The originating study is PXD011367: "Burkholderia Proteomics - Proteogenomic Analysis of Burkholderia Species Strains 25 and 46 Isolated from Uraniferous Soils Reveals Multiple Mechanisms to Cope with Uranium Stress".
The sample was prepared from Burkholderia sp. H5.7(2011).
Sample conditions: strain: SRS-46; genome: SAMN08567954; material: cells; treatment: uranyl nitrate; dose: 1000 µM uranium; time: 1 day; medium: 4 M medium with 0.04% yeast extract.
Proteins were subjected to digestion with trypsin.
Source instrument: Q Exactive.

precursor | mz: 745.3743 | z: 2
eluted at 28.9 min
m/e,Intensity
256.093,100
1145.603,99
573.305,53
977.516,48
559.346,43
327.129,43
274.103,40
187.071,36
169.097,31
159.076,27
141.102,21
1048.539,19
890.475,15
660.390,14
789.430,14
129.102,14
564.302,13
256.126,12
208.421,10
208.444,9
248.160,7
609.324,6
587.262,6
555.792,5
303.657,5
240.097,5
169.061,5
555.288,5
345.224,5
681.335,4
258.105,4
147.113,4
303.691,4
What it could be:
* DASAPASTETPTLTK (0.99)
Modified residues: none; Error: +2.2 ppm; Backbone bonds with an ion: 11 of 14; Residues the ladder does not order: D1-A2, P11-L13
Identified fragments:
147.113 → y1
248.160 → y2
559.346 → y5
660.390 → y6
789.430 → y7
890.475 → y8
977.516 → y9
1048.539 → y10
1145.603 → y11
573.305 → y11²⁺
187.071 → b2
274.103 → b3
129.102 → y1-H2O
564.302 → y11-H2O²⁺
169.061 → b2-H2O
256.093 → b3-H2O
327.129 → b4-H2O
159.076 → a2
141.102 → internal AP-CO
169.097 → internal AP
587.262 → internal PASTET